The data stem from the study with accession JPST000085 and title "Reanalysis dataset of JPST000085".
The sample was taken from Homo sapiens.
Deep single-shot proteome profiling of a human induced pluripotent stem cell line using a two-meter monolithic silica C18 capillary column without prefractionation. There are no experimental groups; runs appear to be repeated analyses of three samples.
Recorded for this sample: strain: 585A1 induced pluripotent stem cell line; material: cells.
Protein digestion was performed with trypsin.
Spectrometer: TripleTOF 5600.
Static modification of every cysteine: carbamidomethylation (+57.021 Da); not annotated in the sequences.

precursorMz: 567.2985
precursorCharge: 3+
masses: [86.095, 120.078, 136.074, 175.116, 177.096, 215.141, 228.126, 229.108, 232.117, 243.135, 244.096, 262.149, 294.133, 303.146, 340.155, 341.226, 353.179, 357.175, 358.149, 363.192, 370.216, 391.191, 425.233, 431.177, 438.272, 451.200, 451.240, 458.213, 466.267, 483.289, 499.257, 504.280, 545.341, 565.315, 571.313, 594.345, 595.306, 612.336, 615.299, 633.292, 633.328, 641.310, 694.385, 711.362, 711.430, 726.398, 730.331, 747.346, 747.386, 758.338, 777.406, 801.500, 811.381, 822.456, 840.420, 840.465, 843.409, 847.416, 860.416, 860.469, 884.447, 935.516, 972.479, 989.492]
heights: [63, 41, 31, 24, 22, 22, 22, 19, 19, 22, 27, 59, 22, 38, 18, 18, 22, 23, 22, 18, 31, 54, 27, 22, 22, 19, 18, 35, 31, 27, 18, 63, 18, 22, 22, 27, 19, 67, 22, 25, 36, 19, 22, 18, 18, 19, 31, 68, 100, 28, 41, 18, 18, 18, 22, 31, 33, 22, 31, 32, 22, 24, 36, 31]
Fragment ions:
175.116,y1+
262.149,y2+
391.191,y3+
504.280,y4+
633.328,y5+
989.492,y8+
483.289,b5+
612.336,b6+
615.299,y5-H2O+
730.331,y6-NH3+
843.409,y7-NH3+
972.479,y8-NH3+
777.406,y14-H2O++
353.179,b4-NH3+
466.267,b5-NH3+
595.306,b6-NH3+
694.385,b7-NH3+
935.516,b9-H2O+
357.175,internal ELN
86.095,imm(L/I)
Matches: {"QAIGIEVELNEIESR": "confident"}
Precursor error: -3.0 ppm | Explained intensity: 39% | Bond coverage: 8 of 14 | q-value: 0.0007 | Protein match: Nuclear pore complex protein Nup205 (NUP205, Q92621) | Position in protein: 683-697 | Organism: Homo sapiens